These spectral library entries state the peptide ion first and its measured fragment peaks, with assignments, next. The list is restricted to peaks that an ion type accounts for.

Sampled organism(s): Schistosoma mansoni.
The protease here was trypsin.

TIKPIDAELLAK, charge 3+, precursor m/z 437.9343
102.055; 20 Imm-E
129.102; 93 y1-H2O
130.086; 15 y1-NH3
147.113; 36 y1
183.149; 24 int. PI-CO
187.144; 100 a2
201.087; 8 int. AE
201.123; 7 y2-NH3
211.144; 8 int. PI
215.139; 14 b2
218.150; 38 y2
316.114; 6 int. DAE
326.172; 14 int. PID
331.234; 26 y3
429.199; 5 int. IDAE
444.319; 29 y4
454.266; 12 int. KPID
555.352; 6 y5-H2O
573.360; 11 y5
639.332; 6 int. PIDAEL
644.398; 15 y6
668.393; 8 b6
759.428; 33 y7
969.561; 17 y9
ID confidence: 0.99